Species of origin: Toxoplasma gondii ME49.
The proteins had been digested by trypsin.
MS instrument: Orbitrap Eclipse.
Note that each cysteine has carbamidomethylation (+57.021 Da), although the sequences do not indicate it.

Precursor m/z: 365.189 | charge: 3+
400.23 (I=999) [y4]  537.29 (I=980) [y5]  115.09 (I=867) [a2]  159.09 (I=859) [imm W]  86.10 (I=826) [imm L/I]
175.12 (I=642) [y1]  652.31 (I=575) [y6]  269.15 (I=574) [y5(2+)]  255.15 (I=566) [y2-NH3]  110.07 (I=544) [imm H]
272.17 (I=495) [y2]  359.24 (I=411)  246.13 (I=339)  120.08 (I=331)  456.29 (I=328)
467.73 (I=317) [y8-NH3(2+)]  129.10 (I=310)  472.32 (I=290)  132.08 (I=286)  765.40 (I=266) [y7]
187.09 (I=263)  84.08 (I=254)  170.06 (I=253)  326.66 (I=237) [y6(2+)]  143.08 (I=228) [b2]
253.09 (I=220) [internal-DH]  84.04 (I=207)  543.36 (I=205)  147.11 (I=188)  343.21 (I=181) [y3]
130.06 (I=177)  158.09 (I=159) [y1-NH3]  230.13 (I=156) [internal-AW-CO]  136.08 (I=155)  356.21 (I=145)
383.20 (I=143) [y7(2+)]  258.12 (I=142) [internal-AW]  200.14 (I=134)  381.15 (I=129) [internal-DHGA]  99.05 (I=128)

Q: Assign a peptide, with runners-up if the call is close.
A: AAWIDHGAPR - 99%